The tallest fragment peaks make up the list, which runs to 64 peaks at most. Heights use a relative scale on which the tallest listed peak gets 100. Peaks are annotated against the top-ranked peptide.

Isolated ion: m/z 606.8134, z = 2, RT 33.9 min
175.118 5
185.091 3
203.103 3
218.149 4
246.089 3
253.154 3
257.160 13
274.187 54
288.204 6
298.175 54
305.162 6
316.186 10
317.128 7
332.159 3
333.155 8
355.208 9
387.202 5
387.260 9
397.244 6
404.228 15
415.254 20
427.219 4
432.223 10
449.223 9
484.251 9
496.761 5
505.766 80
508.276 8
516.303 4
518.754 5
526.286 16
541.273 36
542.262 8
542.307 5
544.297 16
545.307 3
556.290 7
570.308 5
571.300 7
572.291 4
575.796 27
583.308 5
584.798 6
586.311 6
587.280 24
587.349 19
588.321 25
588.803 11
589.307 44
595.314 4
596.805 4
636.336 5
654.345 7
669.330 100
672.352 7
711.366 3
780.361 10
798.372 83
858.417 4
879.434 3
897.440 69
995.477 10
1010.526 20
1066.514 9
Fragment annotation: 218.149 y2, 355.208 y3, 484.251 y4, 541.273 y5, 669.330 y7, 798.372 y8, 897.440 y9, 449.223 y9^2+, 1010.526 y10, 505.766 y10^2+, 556.290 y11^2+, 203.103 b2, 316.186 b3, 415.254 b4, 544.297 b5, 672.352 b7, 858.417 b9, 995.477 b10, 1066.514 b11, 780.361 y8-H2O, 879.434 y9-H2O, 496.761 y10-H2O^2+, 185.091 b2-H2O, 298.175 b3-H2O, 397.244 b4-H2O, 526.286 b5-H2O, 583.308 b6-H2O, 654.345 b7-H2O, 711.366 b8-H2O, 387.260 a4, 516.303 a5
Candidate peptides:
1. TTIVEGAGEHAK [almost certain]
Modified residues: none
Formula: C51H85N15O19
Precursor error: -2.0 ppm
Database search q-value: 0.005
Neutral mass: 1211.612 Da

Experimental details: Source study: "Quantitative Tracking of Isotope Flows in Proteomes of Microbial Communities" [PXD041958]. Sample conditions: organism: acid mine drainage microbial community; material: biofilm; time: time point 0; setting: laboratory bioreactor, 40 °C, aerobic. For digestion, trypsin was used. Fragmentation: CID; instrument: LTQ Orbitrap Velos.